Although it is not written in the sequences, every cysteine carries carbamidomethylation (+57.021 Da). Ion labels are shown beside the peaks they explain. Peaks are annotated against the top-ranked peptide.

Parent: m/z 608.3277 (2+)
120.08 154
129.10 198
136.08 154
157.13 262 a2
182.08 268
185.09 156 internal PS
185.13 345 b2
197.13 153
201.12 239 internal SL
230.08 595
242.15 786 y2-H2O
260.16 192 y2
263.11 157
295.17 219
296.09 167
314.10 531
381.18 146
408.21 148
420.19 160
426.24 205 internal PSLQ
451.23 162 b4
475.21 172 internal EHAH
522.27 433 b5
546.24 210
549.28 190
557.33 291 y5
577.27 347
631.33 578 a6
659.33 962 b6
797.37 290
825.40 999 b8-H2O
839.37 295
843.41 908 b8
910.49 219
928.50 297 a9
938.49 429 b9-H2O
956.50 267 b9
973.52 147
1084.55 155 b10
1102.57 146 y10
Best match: IAEHAHPSLQL
ID confidence: high
Other possibilities: none
Elemental formula: C54H86N16O16 | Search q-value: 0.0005 | Taxon: Caenorhabditis elegans | Neutral mass: 1214.641 Da

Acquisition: Source organism: Caenorhabditis elegans. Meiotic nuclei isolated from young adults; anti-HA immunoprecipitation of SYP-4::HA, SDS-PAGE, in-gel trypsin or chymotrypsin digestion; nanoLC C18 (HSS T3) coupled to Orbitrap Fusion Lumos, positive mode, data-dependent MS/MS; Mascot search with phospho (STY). Sample conditions: strain: syp-4::ha(ie29); gfp::cosa-1(meIs8); genotype: HA-tagged SYP-4, GFP-tagged COSA-1; material: meiotic nuclei from germline; time: young adult (48 hours after L1); medium: peptone-enriched nematode growth medium with E. coli OP50; treatment: bait: anti-HA antibody (SYP-4::HA); extract: anti-HA immunoprecipitation, in-gel digestion. The digesting enzyme was chymotrypsin.